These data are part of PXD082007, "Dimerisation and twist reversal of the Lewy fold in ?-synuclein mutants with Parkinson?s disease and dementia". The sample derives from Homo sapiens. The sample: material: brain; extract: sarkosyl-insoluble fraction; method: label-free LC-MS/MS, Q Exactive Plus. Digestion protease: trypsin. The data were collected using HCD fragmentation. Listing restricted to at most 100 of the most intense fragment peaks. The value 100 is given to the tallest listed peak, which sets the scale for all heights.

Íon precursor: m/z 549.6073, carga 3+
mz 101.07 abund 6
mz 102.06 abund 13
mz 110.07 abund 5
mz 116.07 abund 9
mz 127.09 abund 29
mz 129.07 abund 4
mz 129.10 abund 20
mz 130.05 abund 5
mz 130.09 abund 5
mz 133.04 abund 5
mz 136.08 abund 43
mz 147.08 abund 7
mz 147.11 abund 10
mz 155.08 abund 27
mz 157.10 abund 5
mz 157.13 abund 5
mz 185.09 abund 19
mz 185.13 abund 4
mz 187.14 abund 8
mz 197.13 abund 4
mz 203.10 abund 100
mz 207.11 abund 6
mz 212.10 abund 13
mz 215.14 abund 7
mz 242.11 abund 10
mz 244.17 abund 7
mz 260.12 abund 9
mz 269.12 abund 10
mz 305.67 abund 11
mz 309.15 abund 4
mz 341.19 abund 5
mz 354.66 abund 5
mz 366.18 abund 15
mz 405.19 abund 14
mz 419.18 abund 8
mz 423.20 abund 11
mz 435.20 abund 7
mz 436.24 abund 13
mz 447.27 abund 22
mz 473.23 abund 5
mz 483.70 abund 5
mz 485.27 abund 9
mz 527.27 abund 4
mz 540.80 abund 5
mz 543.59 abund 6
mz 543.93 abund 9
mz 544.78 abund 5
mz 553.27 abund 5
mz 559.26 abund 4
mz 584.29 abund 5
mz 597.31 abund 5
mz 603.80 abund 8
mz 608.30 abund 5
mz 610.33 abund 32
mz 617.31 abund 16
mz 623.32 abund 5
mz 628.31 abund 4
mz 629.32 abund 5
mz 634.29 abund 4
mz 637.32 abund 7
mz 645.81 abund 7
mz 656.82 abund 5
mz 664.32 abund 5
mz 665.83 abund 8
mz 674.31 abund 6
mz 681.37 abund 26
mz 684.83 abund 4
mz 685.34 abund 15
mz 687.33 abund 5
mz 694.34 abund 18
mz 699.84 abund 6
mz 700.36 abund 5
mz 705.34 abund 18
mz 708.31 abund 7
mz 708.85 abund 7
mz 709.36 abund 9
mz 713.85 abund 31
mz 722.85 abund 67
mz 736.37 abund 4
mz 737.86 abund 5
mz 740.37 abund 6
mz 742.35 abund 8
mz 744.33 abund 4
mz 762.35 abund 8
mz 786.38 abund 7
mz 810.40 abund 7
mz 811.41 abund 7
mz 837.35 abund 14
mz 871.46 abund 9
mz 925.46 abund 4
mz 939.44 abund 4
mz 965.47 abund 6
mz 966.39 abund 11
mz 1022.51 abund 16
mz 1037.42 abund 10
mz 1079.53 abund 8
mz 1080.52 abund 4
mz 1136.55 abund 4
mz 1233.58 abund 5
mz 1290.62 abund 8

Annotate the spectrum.
203.10 (y2 +PS); 260.12 (y3 +G); 786.38 (y10); 155.08 (b2 +GP); 212.10 (b3 +G); 309.15 (b4 +P); 366.18 (b5 +G); 423.20 (b6 +G); 634.29 (b9 +PGG); 705.34 (b10 +A); 762.35 (b11 +G); 544.78 (b14(2+) +VAR); 637.32 (b17(2+) +GGA); 665.83 (b18(2+) +G); 694.34 (b19(2+) +G); 722.85 (b20(2+) +G); 185.09 (y2-18); 242.11 (y3-18); 925.46 (y12-17); 603.80 (y16-18(2+)); 737.86 (y20-18(2+)); 405.19 (b6-18); 559.26 (b8-18); 687.33 (b10-18); 744.33 (b11-18); 628.31 (b17-18(2+)); 656.82 (b18-18(2+)); 685.34 (b19-18(2+)); 713.85 (b20-18(2+)); 127.09 (a2); 543.59 (precursor-18(3+)); 543.93 (precursor-17(3+)); 101.07 (GA-28 internal); 129.07 (GA internal); 129.10 (GV-28 internal); 157.10 (GV internal); 269.12 (GPGG internal)

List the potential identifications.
{"GPGPGGPGGAGVARGGAGGGPS": "probable"}